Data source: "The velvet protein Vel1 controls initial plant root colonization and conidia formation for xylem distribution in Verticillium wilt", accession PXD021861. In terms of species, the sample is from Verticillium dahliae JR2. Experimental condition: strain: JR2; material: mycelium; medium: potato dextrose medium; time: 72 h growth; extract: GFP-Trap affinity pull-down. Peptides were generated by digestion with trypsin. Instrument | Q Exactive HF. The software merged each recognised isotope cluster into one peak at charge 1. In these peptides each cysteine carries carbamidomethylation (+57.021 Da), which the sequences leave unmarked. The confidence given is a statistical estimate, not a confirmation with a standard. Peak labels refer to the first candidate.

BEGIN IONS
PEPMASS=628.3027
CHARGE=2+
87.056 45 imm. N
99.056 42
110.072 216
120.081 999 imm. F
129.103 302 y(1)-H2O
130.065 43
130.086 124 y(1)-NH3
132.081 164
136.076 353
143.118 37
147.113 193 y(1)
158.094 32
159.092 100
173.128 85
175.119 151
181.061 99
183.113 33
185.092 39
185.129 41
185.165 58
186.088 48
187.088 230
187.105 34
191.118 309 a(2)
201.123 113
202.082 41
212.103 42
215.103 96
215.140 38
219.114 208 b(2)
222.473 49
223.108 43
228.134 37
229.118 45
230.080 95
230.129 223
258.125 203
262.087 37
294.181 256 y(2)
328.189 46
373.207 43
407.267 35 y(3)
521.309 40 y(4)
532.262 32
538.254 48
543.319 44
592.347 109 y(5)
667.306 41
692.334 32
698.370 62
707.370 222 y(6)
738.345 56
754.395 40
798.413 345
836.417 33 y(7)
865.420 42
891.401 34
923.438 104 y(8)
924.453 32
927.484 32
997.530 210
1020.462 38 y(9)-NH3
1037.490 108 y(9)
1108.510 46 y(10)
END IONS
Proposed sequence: FANSEN[+0.9840]ANLFK (prob. 99%)
Modified residues: deamidation on N6
Monoisotopic mass: 1254.5881 Da
Error: +2.2 ppm
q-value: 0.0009
Measured neutral mass: 1254.591 Da
Residues the ladder does not order: none